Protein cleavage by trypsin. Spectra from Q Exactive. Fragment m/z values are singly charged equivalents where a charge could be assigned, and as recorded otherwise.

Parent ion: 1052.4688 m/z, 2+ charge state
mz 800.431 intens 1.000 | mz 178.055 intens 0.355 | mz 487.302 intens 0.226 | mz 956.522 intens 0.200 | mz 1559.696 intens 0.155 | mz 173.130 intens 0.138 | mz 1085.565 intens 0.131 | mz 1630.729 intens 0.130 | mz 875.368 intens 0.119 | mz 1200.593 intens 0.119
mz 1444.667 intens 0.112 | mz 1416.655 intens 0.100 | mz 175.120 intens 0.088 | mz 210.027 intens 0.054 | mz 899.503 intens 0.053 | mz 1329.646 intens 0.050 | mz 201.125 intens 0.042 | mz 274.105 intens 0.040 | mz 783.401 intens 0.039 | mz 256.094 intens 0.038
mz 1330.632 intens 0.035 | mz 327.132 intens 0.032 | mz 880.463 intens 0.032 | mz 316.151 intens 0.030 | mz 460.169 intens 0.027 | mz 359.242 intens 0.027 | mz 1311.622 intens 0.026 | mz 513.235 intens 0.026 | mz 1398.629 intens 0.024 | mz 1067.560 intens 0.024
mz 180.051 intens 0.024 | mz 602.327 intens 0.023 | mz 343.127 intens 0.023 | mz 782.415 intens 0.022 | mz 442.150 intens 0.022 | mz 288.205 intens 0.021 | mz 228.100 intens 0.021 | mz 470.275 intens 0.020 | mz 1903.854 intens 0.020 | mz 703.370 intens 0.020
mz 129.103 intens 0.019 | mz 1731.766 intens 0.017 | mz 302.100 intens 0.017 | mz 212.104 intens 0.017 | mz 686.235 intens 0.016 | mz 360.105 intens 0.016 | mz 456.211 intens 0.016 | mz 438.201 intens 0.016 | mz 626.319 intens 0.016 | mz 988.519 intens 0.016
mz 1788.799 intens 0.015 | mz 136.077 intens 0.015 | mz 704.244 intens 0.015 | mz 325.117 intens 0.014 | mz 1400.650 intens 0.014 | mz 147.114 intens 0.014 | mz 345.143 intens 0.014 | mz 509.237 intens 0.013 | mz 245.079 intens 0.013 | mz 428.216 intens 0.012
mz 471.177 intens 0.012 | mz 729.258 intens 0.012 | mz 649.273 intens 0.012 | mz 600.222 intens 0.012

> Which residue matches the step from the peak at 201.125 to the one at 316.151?
The interval measures 115.026 and matches aspartate (D), residue mass 115.027.

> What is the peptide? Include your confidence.
- SIDGTADDEDEGVPTDQAIR 99%

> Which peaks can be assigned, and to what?
173.130 is a2, 175.120 is y1, 201.125 is b2, 245.079 is DE internal, 256.094 is DGT-H2O internal, 274.105 is DGT internal, 288.205 is y2, 302.100 is ADD internal, 316.151 is b3, 327.132 is TDQ-H2O internal, 345.143 is TDQ internal, 359.242 is y3, 360.105 is DDE internal, 428.216 is DQAI internal, 456.211 is b5-H2O, 470.275 is y4-NH3, 487.302 is y4, 513.235 is PTDQA internal, 602.327 is y5, 626.319 is PTDQAI internal, 782.415 is y7-H2O, 783.401 is y7-NH3, 800.431 is y7, 899.503 is y8, 956.522 is y9, 1067.560 is y10-H2O, 1085.565 is y10, 1200.593 is y11, 1311.622 is y12-H2O, 1329.646 is y12, 1444.667 is y13, 1559.696 is y14, 1630.729 is y15, 1731.766 is y16, 1788.799 is y17

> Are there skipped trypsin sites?
None present.

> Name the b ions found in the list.
b2 and b3.

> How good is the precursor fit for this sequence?
Theoretical m/z = 1052.4693, thus error = -0.5 ppm.